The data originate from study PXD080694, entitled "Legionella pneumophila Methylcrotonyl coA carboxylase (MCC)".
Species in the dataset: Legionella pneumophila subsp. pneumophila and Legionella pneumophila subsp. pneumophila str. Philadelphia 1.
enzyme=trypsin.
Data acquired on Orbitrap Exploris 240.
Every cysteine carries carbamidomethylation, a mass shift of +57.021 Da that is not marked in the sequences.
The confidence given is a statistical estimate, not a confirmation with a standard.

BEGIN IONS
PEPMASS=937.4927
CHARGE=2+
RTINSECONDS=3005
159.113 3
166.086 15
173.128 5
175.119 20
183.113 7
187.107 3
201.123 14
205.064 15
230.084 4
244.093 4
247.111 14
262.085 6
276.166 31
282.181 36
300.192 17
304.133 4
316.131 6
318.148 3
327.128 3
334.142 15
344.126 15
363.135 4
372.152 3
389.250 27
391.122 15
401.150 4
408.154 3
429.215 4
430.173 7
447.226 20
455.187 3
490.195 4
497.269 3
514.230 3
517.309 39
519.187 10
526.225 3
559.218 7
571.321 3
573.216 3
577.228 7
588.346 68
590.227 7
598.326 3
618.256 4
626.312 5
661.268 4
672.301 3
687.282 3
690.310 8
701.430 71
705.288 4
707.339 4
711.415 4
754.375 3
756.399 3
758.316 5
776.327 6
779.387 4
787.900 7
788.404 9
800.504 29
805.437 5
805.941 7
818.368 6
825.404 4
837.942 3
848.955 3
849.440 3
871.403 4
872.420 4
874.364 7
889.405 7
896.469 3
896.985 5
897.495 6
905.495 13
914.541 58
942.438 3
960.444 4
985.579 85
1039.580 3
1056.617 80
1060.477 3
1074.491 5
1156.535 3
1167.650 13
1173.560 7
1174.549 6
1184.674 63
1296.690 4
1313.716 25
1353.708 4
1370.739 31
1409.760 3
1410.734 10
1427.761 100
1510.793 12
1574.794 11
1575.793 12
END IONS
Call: ISVM(+15.99)GGEQAANVLAQITR [near certain, 99%]
Monoisotopic mass: 1872.9727 Da; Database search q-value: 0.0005; Organism: Legionella pneumophila
Peak labels:
175.119 → y1
276.166 → y2
389.250 → y3
517.309 → y4
588.346 → y5
701.430 → y6
800.504 → y7
914.541 → y8
985.579 → y9
1056.617 → y10
1184.674 → y11
1313.716 → y12
1370.739 → y13
1427.761 → y14
1574.794 → y15
787.900 → y15(2+)
201.123 → b2
300.192 → b3
447.226 → b4
690.310 → b7
818.368 → b8
889.405 → b9
960.444 → b10
1074.491 → b11
1173.560 → b12
571.321 → y5-NH3
1039.580 → y10-NH3
1167.650 → y11-NH3
1296.690 → y12-NH3
1353.708 → y13-NH3
1409.760 → y14-H2O
1410.734 → y14-NH3
1510.793 → y15-CH4SO
779.387 → y15-NH3(2+)
183.113 → b2-H2O
282.181 → b3-H2O
429.215 → b4-H2O
497.269 → b6-CH4SO
626.312 → b7-CH4SO
672.301 → b7-H2O
754.375 → b8-CH4SO
825.404 → b9-CH4SO
871.403 → b9-H2O
942.438 → b10-H2O
1156.535 → b12-NH3
173.128 → a2
905.495 → p-CH4SO(2+)
159.113 → internal-SV-CO
187.107 → internal-SV
205.064 → internal-M(+15.99)G
244.093 → internal-GGE
247.111 → internal-VM(+15.99)
262.085 → internal-M(+15.99)GG
304.133 → internal-VM(+15.99)G
316.131 → internal-SVM(+15.99)-H2O
334.142 → internal-SVM(+15.99)
372.152 → internal-GGEQ
788.404 → y15(2+) 13C
1575.793 → y15 13C